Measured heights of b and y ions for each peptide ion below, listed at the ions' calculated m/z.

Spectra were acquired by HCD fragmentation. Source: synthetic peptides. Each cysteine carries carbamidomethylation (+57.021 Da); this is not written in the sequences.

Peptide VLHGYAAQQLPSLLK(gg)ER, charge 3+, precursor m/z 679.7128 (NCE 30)
175.119 3 y1+
304.162 2 y2+
350.219 4 b3+
356.692 2 b7++
407.240 2 b4+
420.722 15 b8++
478.780 27 y7++
484.751 10 b9++
535.322 2 y8++
541.293 2 b10++
546.299 7 y3+
570.303 4 b5+
641.341 10 b6+
659.383 10 y4+
712.378 18 b7+
772.468 7 y5+
840.436 20 b8+
859.500 13 y6+
956.552 100 y7+
968.495 23 b9+
1069.636 6 y8+
1081.579 7 b10+
1197.695 2 y9+

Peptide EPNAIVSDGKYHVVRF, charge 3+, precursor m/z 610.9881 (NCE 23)
166.086 3 y1+
329.195 1 y5++
410.727 1 y6++
412.183 3 b4+
421.256 3 y3+
503.285 11 y8++
520.324 3 y4+
525.267 3 b5+
560.799 5 y9++
604.315 48 y10++
653.849 100 y11++
657.383 3 y5+
710.391 35 y12++
745.909 8 y13++
802.931 7 y14++
820.446 1 y6+

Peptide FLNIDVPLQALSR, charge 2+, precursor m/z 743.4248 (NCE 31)
175.119 2 y1+
261.160 20 b2+
262.151 3 y2+
375.203 39 b3+
392.737 3 y7++
446.272 5 y4+
488.287 4 b4+
574.331 3 y5+
603.314 7 b5+
687.415 2 y6+
702.382 4 b6+
784.468 100 y7+
883.536 22 y8+
998.563 55 y9+
1111.647 14 y10+
1225.690 18 y11+

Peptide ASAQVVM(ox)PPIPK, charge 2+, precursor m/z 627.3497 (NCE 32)
147.113 5 y1+
159.076 20 b2+
230.114 4 b3+
244.166 45 y2+
349.699 2 y6++
358.172 25 b4+
399.233 3 y7++
454.302 4 y4+
457.241 11 b5+
512.797 2 y9++
551.355 100 y5+
556.309 4 b6+
698.391 33 y6+
703.344 5 b7+
797.459 83 y7+
896.527 54 y8+
1010.534 2 b10+
1024.586 10 y9+
1095.623 4 y10+

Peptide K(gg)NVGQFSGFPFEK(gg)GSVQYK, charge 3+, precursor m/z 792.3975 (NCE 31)
147.113 14 y1+
310.176 26 y2+
357.188 9 b2+
394.706 2 b6++
438.235 14 y3+
456.257 20 b3+
462.251 4 y7++
466.733 4 b8++
513.278 4 b4+
526.772 6 y8++
537.303 6 y4+
540.267 3 b9++
600.306 5 y9++
641.337 14 b5+
648.833 100 y10++
681.357 46 y6+
722.367 8 y11++
788.405 8 b6+
794.394 4 y13++
867.928 4 y14++
875.437 7 b7+
876.429 5 b14++
923.495 24 y7+
932.458 34 b8+
960.468 6 y16++
1052.537 24 y8+
1079.527 30 b9+
1199.605 15 y9+
1296.658 45 y10+

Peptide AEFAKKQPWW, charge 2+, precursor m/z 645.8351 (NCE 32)
201.087 100 b2+
205.097 23 y1+
348.155 50 b3+
391.176 31 y2+
402.224 2 b7++
419.193 16 b4+
436.742 6 y6++
450.751 5 b8++
472.261 11 y7++
488.229 58 y3+
543.790 33 b9++
545.795 62 y8++
547.287 4 b5+
610.317 15 y9++
616.288 8 y4+
675.382 14 b6+
744.383 21 y5+
803.441 45 b7+
872.478 28 y6+
900.494 6 b8+
943.515 24 y7+
1086.573 4 b9+
1090.583 16 y8+

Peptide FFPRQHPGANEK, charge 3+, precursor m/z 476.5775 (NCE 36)
147.113 36 y1+
276.155 14 y2+
295.144 22 b2+
308.158 60 y6++
390.198 27 y3+
407.211 13 b6++
461.235 20 y4+
484.248 14 b8++
518.257 86 y5+
518.768 3 y9++
519.767 7 b9++
548.298 22 b4+
567.294 69 y10++
576.789 10 b10++
615.310 100 y6+
640.828 13 y11++
676.357 21 b5+
752.369 5 y7+
813.415 72 b6+

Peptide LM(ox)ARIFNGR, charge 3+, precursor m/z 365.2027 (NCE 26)
175.119 4 y1+
232.140 3 y2+
244.636 1 b4++
261.127 2 b2+
346.183 10 y3+
381.722 4 y6++
417.241 96 y7++
488.265 3 b4+
490.758 100 y8++
493.252 9 y4+
601.349 2 b5+
606.336 8 y5+

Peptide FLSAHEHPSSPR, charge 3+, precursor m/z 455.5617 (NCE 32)
175.119 5 y1+
261.160 12 b2+
272.148 21 y5++
272.172 3 y2+
340.677 5 y6++
348.192 1 b3+
359.204 6 y3+
405.199 3 y7++
446.236 17 y4+
473.728 44 y8++
509.247 14 y9++
543.289 100 y5+
552.763 89 y10++
556.288 2 b5+
609.305 25 y11++
680.347 57 y6+
685.330 3 b6+
809.390 31 y7+
822.389 2 b7+
946.449 4 y8+